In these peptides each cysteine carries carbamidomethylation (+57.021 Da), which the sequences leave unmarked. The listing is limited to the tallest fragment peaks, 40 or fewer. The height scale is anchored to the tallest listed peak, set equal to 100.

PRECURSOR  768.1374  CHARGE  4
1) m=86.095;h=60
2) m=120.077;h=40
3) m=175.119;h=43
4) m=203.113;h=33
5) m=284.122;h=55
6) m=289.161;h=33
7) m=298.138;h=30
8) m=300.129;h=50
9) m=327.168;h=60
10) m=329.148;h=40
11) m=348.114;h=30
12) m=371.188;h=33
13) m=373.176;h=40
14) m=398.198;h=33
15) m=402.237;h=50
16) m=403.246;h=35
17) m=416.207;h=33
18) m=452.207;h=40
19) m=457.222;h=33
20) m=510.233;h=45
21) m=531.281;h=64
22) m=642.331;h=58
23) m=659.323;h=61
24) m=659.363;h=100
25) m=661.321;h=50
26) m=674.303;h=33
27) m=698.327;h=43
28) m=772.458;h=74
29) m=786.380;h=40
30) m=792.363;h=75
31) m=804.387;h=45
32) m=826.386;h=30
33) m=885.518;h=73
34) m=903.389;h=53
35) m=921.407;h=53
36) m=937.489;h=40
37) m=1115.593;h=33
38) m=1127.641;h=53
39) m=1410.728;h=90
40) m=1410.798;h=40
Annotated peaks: 175.119 = y1 +R; 289.161 = y2 +N; 885.518 = y7; 1127.641 = y9 +LE; 792.363 = b7; 921.407 = b8 +E; 903.389 = b8-H2O; 284.122 = int. PAD; 298.138 = int. AEP; 327.168 = int. PTQ; 86.095 = immonium L/I
Candidate: VMSEMLTELVPTQAEPADLELLQELNR
Estimated probability: 0.90
Other contenders: none found
PTMs: none | Formula: C132H221N33O46S2 | Precursor mass error: -6.7 ppm | Explained intensity: 31% | Protein: Target of Myb1 membrane trafficking protein (TOM1, O60784) | Location: 233-259 | Residues the ladder does not order: V1-T7, L9-D18, L19-E20, L21-L25

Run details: Sample: Homo sapiens. Tryptic peptides from 4 µg cell lysate, injected onto 2 m monolithic silica C18 capillary column (100 µm i.d.), 8 h gradient at 500 nL/min, TripleTOF 5600. Experimental condition: material: induced pluripotent stem cells; strain: 32R1-P32. Proteolysis was carried out with trypsin. Data were collected on TripleTOF 5600.